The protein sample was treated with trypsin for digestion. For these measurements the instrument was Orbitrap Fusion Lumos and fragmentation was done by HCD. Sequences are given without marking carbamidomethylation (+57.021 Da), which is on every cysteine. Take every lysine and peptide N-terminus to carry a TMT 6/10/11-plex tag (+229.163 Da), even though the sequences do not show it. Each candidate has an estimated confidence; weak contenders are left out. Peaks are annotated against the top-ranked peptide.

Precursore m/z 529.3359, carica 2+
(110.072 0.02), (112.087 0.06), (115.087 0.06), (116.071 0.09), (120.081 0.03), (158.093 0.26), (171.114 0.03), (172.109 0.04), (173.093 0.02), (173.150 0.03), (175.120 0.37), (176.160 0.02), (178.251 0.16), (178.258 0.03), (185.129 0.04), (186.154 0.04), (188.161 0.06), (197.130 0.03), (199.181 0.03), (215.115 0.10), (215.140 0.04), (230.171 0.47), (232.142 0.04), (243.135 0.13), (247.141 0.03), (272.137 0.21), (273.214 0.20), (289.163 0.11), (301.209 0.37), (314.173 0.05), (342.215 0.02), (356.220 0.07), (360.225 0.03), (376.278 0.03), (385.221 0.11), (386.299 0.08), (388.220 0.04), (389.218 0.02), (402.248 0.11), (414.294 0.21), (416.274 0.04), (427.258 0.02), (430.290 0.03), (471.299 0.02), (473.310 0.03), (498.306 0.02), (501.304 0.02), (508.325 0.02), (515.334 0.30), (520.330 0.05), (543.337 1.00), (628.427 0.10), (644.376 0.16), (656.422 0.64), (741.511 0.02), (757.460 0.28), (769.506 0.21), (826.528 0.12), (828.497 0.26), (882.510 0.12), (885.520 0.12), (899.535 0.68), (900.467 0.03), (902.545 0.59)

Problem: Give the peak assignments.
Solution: 175.120 = y1+; 232.142 = y2+; 289.163 = y3+; 402.248 = y4+; 515.334 = y5+; 644.376 = y6+; 757.460 = y7+; 301.209 = b1+; 414.294 = b2+; 543.337 = b3+; 656.422 = b4+; 769.506 = b5+; 826.528 = b6+; 158.093 = y1-NH3+; 215.115 = y2-NH3+; 272.137 = y3-NH3+; 385.221 = y4-NH3+; 498.306 = y5-NH3+; 273.214 = a1+; 386.299 = a2+; 628.427 = a4+; 741.511 = a5+; 520.330 = precursor-H2O++; 171.114 = LG internal; 215.140 = IE-CO internal; 243.135 = IE internal; 356.220 = IEI internal; 112.087 = R-NH3 immonium; 230.171 = tag ion

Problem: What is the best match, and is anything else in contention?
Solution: AIEILGGR
Confidence: confident

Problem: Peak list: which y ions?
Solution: y1, y2, y3, y4, y5, y6 and y7.

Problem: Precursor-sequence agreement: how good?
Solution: Calc. m/z 529.3320, error +7.4 ppm.

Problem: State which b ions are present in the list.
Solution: b1, b2, b3, b4, b5 and b6.